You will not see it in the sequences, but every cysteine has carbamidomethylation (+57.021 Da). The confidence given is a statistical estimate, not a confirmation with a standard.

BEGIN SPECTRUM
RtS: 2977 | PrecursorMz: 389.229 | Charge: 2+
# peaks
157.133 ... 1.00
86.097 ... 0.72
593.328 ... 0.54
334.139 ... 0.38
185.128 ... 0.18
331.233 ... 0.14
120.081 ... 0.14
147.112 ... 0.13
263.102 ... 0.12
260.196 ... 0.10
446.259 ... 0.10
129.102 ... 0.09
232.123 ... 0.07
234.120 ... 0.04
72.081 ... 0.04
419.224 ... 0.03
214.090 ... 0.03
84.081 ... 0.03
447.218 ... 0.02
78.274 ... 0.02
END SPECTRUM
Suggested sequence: AIFDALK (near certain, 99%)
Explained intensity: 94% | Cleavages seen: 5 of 6 | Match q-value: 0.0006 | Source protein: UTP--glucose-1-phosphate uridylyltransferase (RAM_42685, A0A9R0UDE3) | Location: 220-226
Peaks accounted for: a2 (157.133) | imm. L/I (86.097) | y5 (593.328) | int. FDA (334.139) | b2 (185.128) | y3 (331.233) | imm. F (120.081) | y1 (147.112) | int. FD (263.102) | y2 (260.196) | y4 (446.259) | y1-H2O (129.102) | imm. K-NH3 (84.081) | b4 (447.218)

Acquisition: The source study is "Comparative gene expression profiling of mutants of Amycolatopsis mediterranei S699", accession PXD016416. Biological source: Amycolatopsis mediterranei S699. Recorded for this sample: material: cells. The peptides come from proteins digested with trypsin. MS instrument: Q Exactive.